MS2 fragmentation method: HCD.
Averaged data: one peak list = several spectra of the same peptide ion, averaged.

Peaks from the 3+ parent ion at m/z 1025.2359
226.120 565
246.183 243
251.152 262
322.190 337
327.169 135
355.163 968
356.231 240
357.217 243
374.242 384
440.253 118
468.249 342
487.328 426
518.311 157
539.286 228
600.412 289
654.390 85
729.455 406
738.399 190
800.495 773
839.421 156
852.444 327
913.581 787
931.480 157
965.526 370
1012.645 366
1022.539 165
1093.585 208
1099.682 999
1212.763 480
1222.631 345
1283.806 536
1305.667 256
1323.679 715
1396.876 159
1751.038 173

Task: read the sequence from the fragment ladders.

Neutral precursor mass: 3072.686 Da, from m/z 1025.2359 at charge 3+.

Series: y; read from: C-terminus; start: water plus a proton (19.018):
y2 246.183: +227.165 = tentatively K + V, order unknown
y3 374.242: +128.059 = Q
y4 487.328: +113.086 = L/I
y5 600.412: +113.084 = L/I
y6 729.455: +129.043 = E
y7 800.495: +71.040 = A
y8 913.581: +113.086 = L/I
y9 1012.645: +99.064 = V
y10 1099.682: +87.037 = S
y11 1212.763: +113.081 = L/I
y12 1283.806: +71.043 = A
y13 1396.876: +113.070 = L/I
y(n) 1751.038: +354.162 = unidentified residues
Gap from the last y ion to MH+: 1322.66 = unidentified residues

b-ion series, N-terminus onward, starting at 1.007 (a proton):
b2 251.152: +250.145 = tentatively H + L/I, order unknown
b3 322.190: +71.038 = A
b5 518.311: +196.121 = tentatively P + V, order unknown
b7 738.399: +220.088 = tentatively G + Y, order unknown
b8 852.444: +114.045 = N
b9 965.526: +113.082 = L/I
b10 1022.539: +57.013 = G
b11 1093.585: +71.046 = A
b12 1222.631: +129.046 = E
b13 1323.679: +101.048 = T

The steps fix {250.145}A{196.121}{220.088}NLGAET{354.162}LALSVLAELLQ{227.165}, where a mass stands for residues that they leave open. Read L as L or I.

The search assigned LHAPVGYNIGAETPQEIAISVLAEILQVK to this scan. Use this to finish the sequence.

LH weighs 250.143, for the gap of 250.145.
PV weighs 196.121, for the gap of 196.121.
GY weighs 220.085, for the gap of 220.088.
PQE weighs 354.154, for the gap of 354.162.
VK weighs 227.163, for the gap of 227.165.
The peptide's calculated mass is 3072.686 Da.

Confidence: 99%
Marked peaks:
- y2+, 246.183
- y3+, 374.242
- y4+, 487.328
- y5+, 600.412
- y6+, 729.455
- y7+, 800.495
- y8+, 913.581
- y9+, 1012.645
- y10+, 1099.682
- y11+, 1212.763
- y12+, 1283.806
- y13+, 1396.876
- y16+, 1751.038
- b2+, 251.152
- b3+, 322.190
- b5+, 518.311
- b7+, 738.399
- b8+, 852.444
- b9+, 965.526
- b10+, 1022.539
- b11+, 1093.585
- b12+, 1222.631
- b13+, 1323.679
- b16++, 839.421
- b18++, 931.480
- y3-H2O+, 356.231
- y3-NH3+, 357.217
- b13-H2O+, 1305.667
- int. PQ, 226.120
- int. TPQ, 327.169
- int. PQE, 355.163
- int. PQEI, 468.249
- int. PQEIA, 539.286